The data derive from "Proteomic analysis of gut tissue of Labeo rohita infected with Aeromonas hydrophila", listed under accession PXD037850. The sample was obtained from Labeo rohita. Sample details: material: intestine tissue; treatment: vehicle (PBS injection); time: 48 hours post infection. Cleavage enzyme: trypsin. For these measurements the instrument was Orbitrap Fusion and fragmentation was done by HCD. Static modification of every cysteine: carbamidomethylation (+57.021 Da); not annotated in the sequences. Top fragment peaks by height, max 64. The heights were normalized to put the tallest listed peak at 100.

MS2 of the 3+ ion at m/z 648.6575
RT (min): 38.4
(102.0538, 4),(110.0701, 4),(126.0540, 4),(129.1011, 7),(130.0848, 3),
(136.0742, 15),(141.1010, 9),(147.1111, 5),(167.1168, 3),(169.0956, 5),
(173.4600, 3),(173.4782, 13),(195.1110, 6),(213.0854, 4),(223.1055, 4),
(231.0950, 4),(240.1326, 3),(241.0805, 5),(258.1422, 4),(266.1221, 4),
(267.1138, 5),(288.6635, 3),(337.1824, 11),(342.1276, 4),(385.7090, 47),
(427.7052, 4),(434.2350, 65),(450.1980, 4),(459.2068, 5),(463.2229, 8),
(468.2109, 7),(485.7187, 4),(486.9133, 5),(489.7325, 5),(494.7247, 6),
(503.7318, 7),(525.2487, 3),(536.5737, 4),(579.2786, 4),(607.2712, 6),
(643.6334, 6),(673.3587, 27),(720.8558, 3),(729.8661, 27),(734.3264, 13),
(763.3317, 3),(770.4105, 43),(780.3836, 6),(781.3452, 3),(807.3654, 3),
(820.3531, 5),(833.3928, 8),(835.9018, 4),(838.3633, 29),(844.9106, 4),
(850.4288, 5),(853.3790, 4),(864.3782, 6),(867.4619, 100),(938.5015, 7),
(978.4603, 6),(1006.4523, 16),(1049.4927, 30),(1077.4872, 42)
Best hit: GRETYSSGPAAPPPISGGSR
Certainty: high
Calculated monoisotopic mass: 1942.9497 Da
Error: +0.5 ppm
Share of listed intensity explained: 75%
Cleavages seen: 8 of 19
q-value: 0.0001
Source protein: Fibrinogen beta chain (H4Q32_005524, A0ABQ8N0V5)
Protein's organism: Labeo rohita
Precursor neutral mass: 1942.951 Da
Residues whose order the peaks leave open: G1-S7, P14-I15, S16-R20
Fragment ions: imm. E = 102.0538, imm. Y = 136.0742, internal PA-CO = 141.1010, internal PP-CO = 167.1168, internal PA = 169.0956, internal PP = 195.1110, internal ET-H2O = 213.0854, internal ET = 231.0950, internal PAA = 240.1326, internal ISG = 258.1422, y7++ = 337.1824, y8++ = 385.7090, y9++ = 434.2350, b9-H2O++ = 459.2068, y5 = 463.2229, b9++ = 468.2109, b10-H2O++ = 494.7247, b10++ = 503.7318, y7 = 673.3587, b7-H2O = 763.3317, y8 = 770.4105, b7 = 781.3452, b8-H2O = 820.3531, b18-NH3++ = 833.3928, b8 = 838.3633, y9-NH3 = 850.4288, y9 = 867.4619, y10 = 938.5015, a10 = 978.4603, b10 = 1006.4523, a11 = 1049.4927, b11 = 1077.4872